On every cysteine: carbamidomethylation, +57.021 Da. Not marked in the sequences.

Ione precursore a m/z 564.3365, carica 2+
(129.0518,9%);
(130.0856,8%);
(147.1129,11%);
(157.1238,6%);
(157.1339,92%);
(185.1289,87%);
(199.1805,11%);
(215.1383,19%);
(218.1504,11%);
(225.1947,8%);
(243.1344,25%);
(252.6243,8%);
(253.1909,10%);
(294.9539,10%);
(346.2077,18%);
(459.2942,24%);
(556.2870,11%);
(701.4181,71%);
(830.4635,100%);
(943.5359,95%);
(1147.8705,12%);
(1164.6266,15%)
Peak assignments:
* 147.1129 = y1
* 218.1504 = y2
* 346.2077 = y3
* 459.2942 = y4
* 701.4181 = y6
* 830.4635 = y7
* 943.5359 = y8
* 185.1289 = b2
* 130.0856 = y1-NH3
* 157.1339 = a2
* 215.1383 = int IE-CO
* 243.1344 = int IE
Matches:
#1 ALIEELLQAK, 99%
PTMs: none
Formula: C51H90N12O16
Calculated monoisotopic mass: 1126.6598 Da
Intensity explained: 85%
Source protein: Cingulin-like protein 1 (CGNL1, Q0VF96)
Location: 727-736
Observed mass: 1126.658 Da

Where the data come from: The sample was taken from Homo sapiens. Fragmentation was carried out by HCD.